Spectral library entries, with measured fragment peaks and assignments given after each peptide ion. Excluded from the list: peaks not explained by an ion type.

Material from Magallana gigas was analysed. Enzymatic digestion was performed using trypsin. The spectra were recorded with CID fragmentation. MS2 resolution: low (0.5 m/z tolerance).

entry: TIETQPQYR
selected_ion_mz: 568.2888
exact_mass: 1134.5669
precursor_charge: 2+
(175.20 51) [y1];
(187.26 218) [a2];
(215.19 174) [b2];
(338.37 89) [y2];
(344.24 86) [b3];
(427.43 59) [b4-H2O];
(445.39 85) [b4];
(452.26 110) [y7-H2O 2+];
(461.33 198) [y7 2+];
(546.42 259) [y4-NH3];
(547.29 64) [y4-NH3 iso1];
(555.33 309) [b5-H2O];
(559.46 704) [precursor-H2O 2+];
(563.39 464) [y4];
(691.48 201) [y5];
(792.52 364) [y6];
(793.56 49) [y6 iso1];
(921.52 1000) [y7];
(922.54 142) [y7 iso1];
(961.46 43) [b8]
//
ID confidence: 99%

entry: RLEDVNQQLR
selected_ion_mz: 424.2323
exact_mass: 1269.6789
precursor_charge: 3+
(175.14 578) [y1];
(288.19 803) [y2];
(307.16 310) [b5 2+];
(329.80 812) [y5 2+];
(379.31 182) [y6 2+];
(416.34 794) [y3];
(492.36 315) [b8 2+ or y8-H2O 2+];
(514.36 864) [b4];
(544.45 602) [y4];
(548.91 317) [b9 2+ or y9-H2O 2+];
(613.37 1000) [b5];
(641.44 369) [y5-NH3];
(658.49 346) [y5]
//
ID confidence: 99%